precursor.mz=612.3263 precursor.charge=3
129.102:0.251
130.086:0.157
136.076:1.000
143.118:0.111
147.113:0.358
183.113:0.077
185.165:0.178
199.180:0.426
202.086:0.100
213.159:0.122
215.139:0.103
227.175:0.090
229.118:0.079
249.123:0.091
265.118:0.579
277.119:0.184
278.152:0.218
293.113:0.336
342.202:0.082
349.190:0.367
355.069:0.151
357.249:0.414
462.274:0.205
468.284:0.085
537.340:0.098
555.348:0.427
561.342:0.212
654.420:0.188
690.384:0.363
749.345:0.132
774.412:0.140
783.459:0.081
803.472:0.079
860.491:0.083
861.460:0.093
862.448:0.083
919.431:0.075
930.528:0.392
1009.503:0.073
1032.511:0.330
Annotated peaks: [(147.113, "y1"), (278.152, "y2"), (349.190, "y3"), (462.274, "y4"), (561.342, "y5"), (690.384, "y6"), (803.472, "y7"), (860.491, "y8"), (227.175, "b2"), (342.202, "b3"), (774.412, "b6"), (1032.511, "b9"), (129.102, "y1-H2O"), (130.086, "y1-NH3"), (199.180, "a2")]
Interpretation: IIDRFESNGLEVIAMK (0.90)
Modifications: none
Chemical formula: C81H135N21O25S
Monoisotopic mass: 1833.9659 Da
Mass error: -4.8 ppm
Share of listed intensity explained: 39%
Cleavages seen: 11 of 15
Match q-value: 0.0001
Organism: Helicobacter pylori

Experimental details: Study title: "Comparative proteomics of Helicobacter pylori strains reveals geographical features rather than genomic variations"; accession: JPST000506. The sample: organism: Helicobacter pylori. The peptides result from digestion with trypsin.